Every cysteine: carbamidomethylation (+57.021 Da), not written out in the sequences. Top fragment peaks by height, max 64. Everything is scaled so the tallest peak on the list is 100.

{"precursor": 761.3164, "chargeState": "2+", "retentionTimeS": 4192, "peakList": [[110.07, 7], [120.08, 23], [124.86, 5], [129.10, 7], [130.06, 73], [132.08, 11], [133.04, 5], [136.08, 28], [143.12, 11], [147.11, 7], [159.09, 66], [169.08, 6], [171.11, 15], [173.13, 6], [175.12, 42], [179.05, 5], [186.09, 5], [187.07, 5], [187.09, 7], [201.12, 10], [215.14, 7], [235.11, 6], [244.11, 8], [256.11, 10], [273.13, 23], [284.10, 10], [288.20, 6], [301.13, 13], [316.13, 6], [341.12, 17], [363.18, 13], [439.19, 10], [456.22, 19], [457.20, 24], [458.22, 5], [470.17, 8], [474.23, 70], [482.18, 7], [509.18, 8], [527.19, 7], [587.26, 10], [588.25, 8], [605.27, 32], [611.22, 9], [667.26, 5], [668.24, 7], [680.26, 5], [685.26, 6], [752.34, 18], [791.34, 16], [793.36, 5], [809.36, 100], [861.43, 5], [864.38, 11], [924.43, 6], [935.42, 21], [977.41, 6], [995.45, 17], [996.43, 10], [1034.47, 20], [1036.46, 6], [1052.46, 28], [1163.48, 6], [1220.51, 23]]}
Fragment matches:
120.08,immonium F
159.09,immonium W
175.12,y1
187.07,internal-GE
244.11,internal-WG
256.11,a2
284.10,b2
301.13,internal-GWG
341.12,b3
456.22,y4-H2O
457.20,y4-NH3
470.17,b4
474.23,y4
509.18,b5-H2O
527.19,b5
587.26,y5-H2O
588.25,y5-NH3
605.27,y5
752.34,y6
791.34,y7-H2O
809.36,y7
1052.46,y9
1163.48,y10-H2O
1220.51,y11-H2O
Best candidate: N[-17.0265]WGEGWGFMPSDR
Probability correct: 0.60

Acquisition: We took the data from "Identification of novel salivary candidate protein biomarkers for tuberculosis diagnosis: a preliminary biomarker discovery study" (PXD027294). The sample was taken from Homo sapiens. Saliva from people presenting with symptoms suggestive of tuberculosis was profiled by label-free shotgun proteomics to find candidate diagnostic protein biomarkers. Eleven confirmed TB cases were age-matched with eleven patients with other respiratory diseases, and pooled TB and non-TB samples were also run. Protein digestion was performed with trypsin. MS2 spectra: HCD, acquired on Q Exactive.